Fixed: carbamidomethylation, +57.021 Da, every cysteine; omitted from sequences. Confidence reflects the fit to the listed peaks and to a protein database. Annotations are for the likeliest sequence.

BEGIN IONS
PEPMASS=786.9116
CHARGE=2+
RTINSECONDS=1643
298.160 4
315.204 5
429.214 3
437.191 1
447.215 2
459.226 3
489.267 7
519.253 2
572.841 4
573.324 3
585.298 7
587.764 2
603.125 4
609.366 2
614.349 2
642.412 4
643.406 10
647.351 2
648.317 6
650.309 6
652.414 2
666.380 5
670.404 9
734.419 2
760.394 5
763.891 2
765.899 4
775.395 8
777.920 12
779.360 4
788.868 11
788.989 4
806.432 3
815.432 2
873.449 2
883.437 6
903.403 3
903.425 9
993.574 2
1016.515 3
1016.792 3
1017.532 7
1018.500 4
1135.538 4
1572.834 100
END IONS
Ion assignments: y4 519.253 | y7 903.425 | y8 1016.515 | b3 429.214
Interpretation: ELWKLQQQQESR
Confidence: 90%
Elemental formula: C68H109N21O22 | Error: +1.9 ppm | Matched intensity: 6% | Stretches of unproven order: E1-W3, Q9-R12

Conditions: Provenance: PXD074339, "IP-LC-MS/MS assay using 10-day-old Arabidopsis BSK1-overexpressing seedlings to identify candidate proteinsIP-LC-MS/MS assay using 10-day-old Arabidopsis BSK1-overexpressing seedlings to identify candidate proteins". The sample originates from Arabidopsis thaliana. Digestion protease: trypsin. Spectra were recorded on timsTOF Pro using CID fragmentation.